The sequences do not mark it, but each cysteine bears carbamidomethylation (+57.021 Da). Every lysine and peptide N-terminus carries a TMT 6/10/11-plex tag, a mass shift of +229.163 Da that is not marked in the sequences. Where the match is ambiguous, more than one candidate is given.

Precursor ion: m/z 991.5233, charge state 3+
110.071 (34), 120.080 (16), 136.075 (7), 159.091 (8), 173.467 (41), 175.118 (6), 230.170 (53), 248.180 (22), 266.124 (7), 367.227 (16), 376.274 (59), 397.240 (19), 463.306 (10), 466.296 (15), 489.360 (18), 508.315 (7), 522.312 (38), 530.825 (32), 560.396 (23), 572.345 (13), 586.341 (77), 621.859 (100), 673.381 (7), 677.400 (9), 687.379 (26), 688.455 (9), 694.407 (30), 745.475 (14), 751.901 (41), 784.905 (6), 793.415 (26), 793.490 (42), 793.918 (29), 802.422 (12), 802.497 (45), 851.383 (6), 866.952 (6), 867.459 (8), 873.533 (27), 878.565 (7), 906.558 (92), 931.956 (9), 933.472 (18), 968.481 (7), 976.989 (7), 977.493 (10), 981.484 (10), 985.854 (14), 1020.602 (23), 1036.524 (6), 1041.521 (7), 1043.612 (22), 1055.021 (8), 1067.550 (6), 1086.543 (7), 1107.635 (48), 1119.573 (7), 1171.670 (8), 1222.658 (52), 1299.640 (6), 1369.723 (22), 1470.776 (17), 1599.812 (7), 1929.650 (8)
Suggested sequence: HVVEVLHQAMETFN(deam)SFAGGQALK (0.99)
PTMs: deamidation on N14
Molecular formula: C128[13C]8H212N32[15N]2O38S
Precursor mass error: -5.1 ppm
Cleavages seen: 21 of 22
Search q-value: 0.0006
Protein: PH domain-containing protein (CTHT_0043960, G0S8Z2)
Taxon: Chaetomium thermophilum
Stretches of unproven order: V3-E4
Fragment annotation:
- immonium H, 110.071
- immonium F, 120.080
- intact tag, 230.170
- int HQ, 266.124
- b1, 367.227
- y1, 376.274
- b5++, 397.240
- b2, 466.296
- y2, 489.360
- b7++, 522.312
- y3, 560.396
- b8++, 586.341
- b9++, 621.859
- b10++, 687.379
- y4, 688.455
- b4, 694.407
- y5, 745.475
- b11++, 751.901
- b12-H2O++, 793.415
- b12-NH3++, 793.918
- b12++, 802.422
- y6, 802.497
- b13-H2O++, 866.952
- b13-H2O++ 13C, 867.459
- y7, 873.533
- a6, 878.565
- b6, 906.558
- b14++, 933.472
- b15-NH3++, 968.481
- b15++, 976.989
- b15++ 13C, 977.493
- parent-NH3+++, 985.854
- y8, 1020.602
- b16-H2O++, 1041.521
- b7, 1043.612
- y9, 1107.635
- b8, 1171.670
- y10, 1222.658
- y11, 1369.723
- y12, 1470.776
- y13, 1599.812

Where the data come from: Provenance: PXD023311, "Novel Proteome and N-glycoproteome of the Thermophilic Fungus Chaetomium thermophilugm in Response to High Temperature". Source species: Thermochaetoides thermophila. The sample: strain: CGMCC 3.17990; material: mycelium; medium: CCM medium; time: 3 days growth; temperature: 30, 50 and 55 °C mixed in one TMT set; fraction: 14. The protease here was trypsin. The fragmentation method was HCD, and the measurements were made on Q Exactive Plus.